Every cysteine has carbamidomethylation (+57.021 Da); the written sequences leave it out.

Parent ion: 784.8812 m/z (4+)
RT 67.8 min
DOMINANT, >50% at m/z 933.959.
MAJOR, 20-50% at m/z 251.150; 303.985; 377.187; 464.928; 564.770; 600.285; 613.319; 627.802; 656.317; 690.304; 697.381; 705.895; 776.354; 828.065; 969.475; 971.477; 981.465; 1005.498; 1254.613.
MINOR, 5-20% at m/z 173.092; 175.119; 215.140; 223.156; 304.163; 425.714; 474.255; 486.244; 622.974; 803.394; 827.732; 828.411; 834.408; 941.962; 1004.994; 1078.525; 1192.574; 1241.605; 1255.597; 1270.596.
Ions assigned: 175.119 y1, 304.163 y2, 690.304 y6, 803.394 y7, 971.477 y9, 486.244 y9++, 627.802 y12++, 933.959 y18++, 622.974 y18+++, 969.475 y19++, 1004.994 y20++, 1078.525 y21++, 1192.574 y23++, 827.732 y24+++, 251.150 b2, 656.317 b6, 377.187 b7++, 425.714 b8++, 981.465 b9, 564.770 b10++, 600.285 b11++, 1270.596 b12, 941.962 b18++, 223.156 a2, 613.319 PGHALH internal, 828.065 y24+++ iso1, 1005.498 y20++ iso1
Putative IDs:
1. LHGQYGPPMFAAPGHALHPGEPALGEAEER (prob. 0.90)
Elemental formula: C140H206N40O41S
Mass error: -0.9 ppm
Share of listed intensity explained: 70%
Bond coverage: 14 of 29
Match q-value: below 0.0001
Protein match: Microtubule associated protein 1A (MAP1A, A0A3Q1M9Z4)
Residues: 1185-1214
Measured neutral mass: 3135.496 Da

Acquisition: The origin of the sample is Bos taurus. The study asks how a high versus moderate plane of nutrition from 2 to 12 weeks of age affects the proteome of the hypothalamic arcuate nucleus in dairy bull calves, in the context of earlier reproductive development. Arcuate nucleus tissue was collected at 12 weeks of age from calves in both diet groups and analysed by label-free proteomics, alongside miRNA and mRNA sequencing. Recorded for this sample: material: hypothalamic arcuate nucleus. The sample was digested using trypsin. Instrument: Q Exactive HF; fragmentation: HCD.